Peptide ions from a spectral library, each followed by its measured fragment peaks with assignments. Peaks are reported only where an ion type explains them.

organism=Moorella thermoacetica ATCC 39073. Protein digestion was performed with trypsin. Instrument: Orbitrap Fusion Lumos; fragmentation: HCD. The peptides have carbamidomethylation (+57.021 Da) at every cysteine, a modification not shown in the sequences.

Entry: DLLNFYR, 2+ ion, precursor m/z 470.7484
<120.081, 0.056> [immonium F], <136.076, 0.090> [immonium Y], <175.119, 0.188> [y1], <200.140, 0.031> [int(LN-CO)],
<201.124, 1.000> [a2], <228.135, 0.064> [int(LN)], <229.118, 0.297> [b2], <321.156, 0.071> [y2-NH3],
<338.183, 0.079> [y2], <375.202, 0.036> [int(LNF)], <468.226, 0.041> [y3-NH3], <485.252, 0.198> [y3],
<582.268, 0.132> [y4-NH3], <599.294, 0.745> [y4], <695.353, 0.062> [y5-NH3], <712.378, 0.881> [y5]
Estimated confidence: very high, 99%

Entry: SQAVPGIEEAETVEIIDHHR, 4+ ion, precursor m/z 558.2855
<155.082, 0.431> [int(PG)], <172.108, 0.290> [int(QA-CO)], <175.119, 0.429> [y1], <200.103, 0.273> [int(QA)],
<216.098, 0.449> [b2], <287.135, 1.000> [b3], <386.204, 0.775> [b4], <397.209, 0.375> [int(PGIE)],
<449.237, 0.537> [y3], <526.248, 0.259> [int(PGIEE)], <540.278, 0.535> [b6], <560.300, 0.373> [y9^2],
<564.265, 0.451> [y4], <624.820, 0.326> [y10^2], <653.359, 0.306> [b7], <660.341, 0.466> [y11^2],
<677.349, 0.499> [y5], <724.862, 0.343> [y12^2], <789.380, 0.621> [y13^2], <790.431, 0.475> [y6],
<919.478, 0.729> [y7]
Estimated confidence: very high, 99%

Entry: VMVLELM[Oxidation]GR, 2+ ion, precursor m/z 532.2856
<175.119, 0.703> [y1], <203.122, 1.000> [a2], <231.117, 0.744> [b2], <492.263, 0.287> [y4],
<557.306, 0.319> [y5-CH4SO], <621.305, 0.572> [y5], <670.391, 0.463> [y6-CH4SO], <734.389, 0.820> [y6],
<769.458, 0.662> [y7-CH4SO], <833.454, 0.905> [y7]
Estimated confidence: very high, 99%

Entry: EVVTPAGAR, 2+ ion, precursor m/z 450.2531
<158.093, 0.034> [y1-NH3], <169.098, 0.039> [int(PA)], <175.119, 0.165> [y1], <201.124, 0.664> [a2],
<211.108, 0.076> [b2-H2O], <226.119, 0.041> [int(PAG)], <229.118, 0.185> [b2], <236.138, 0.269> [y5^2],
<286.151, 0.036> [y3-NH3], <286.661, 0.043> [y6^2], <297.157, 0.037> [int(PAGA)], <303.178, 0.073> [y3],
<310.176, 0.064> [b3-H2O], <374.215, 0.131> [y4], <411.227, 0.107> [b4-H2O], <454.242, 0.111> [y5-NH3],
<471.268, 1.000> [y5], <555.291, 0.047> [y6-NH3], <572.316, 0.412> [y6], <653.376, 0.038> [y7-H2O],
<671.385, 0.568> [y7]
Estimated confidence: very high, 99%